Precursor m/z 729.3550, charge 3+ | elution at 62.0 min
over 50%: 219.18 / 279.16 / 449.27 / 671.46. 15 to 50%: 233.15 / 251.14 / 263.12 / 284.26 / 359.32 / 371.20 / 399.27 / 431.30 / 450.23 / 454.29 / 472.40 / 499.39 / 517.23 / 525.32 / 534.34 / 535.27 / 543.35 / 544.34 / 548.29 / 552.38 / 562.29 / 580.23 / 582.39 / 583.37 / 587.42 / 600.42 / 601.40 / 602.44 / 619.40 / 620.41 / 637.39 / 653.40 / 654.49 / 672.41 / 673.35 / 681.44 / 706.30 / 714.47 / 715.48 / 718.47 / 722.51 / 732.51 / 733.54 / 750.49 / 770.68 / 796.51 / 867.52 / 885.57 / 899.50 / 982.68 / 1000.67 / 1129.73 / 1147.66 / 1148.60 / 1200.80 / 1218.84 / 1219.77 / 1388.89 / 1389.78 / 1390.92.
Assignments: 219.18 [y2]; 251.14 [a2]; 279.16 [b2]; 449.27 [b4-H2O or b8^2]; 552.38 [y11^2]; 562.29 [b5-H2O]; 580.23 [b5]; 619.40 [b6-H2O]; 637.39 [b6]; 732.51 [b7-H2O]; 750.49 [b7]; 796.51 [b15-H2O^2]
Ranked matches: {"YDSTLGIFDADVKPSGETAIS": "60%", "something unlisted": "40%"}
Measured neutral mass: 2185.043 Da

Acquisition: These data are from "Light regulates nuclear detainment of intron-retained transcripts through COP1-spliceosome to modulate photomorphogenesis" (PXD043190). The analysed material came from Arabidopsis thaliana. Sample details: genotype: DCS4 overexpression (Flag tag); treatment: immunoprecipitation bait DCS4 (Flag tag). Protease: trypsin. Recorded with HCD fragmentation (instrument: Orbitrap Fusion). Fragments were measured at unit resolution, so match them within 0.5 m/z.